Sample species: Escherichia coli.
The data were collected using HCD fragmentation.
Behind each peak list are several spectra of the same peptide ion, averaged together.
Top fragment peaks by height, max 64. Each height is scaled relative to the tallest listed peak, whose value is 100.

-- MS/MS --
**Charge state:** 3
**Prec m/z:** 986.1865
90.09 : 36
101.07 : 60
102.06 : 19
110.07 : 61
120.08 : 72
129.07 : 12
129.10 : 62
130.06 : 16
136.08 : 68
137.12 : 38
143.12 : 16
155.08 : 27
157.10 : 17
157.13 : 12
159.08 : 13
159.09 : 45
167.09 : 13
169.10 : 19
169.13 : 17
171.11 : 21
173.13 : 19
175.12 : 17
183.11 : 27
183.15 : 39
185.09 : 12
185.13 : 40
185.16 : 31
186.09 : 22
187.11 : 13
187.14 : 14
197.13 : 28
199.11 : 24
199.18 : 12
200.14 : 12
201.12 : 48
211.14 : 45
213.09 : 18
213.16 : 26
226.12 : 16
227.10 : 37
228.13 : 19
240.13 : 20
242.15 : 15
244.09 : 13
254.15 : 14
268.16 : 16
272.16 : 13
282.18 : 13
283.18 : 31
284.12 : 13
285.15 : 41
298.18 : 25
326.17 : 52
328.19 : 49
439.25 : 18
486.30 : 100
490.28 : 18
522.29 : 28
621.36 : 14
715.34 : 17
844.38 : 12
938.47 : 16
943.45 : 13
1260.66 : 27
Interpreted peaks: 486.30 -> y(5) | 1260.66 -> y(12) | 157.10 -> b(2) | 285.15 -> b(3) | 187.11 -> y(2)-NH3 | 129.10 -> a(2) | 101.07 -> immonium Q | 102.06 -> immonium E | 159.09 -> immonium W
Candidate peptides: {"VGQVTGLAWTEVGGDLLTIETAC(cam)VPGKGK": "60%"}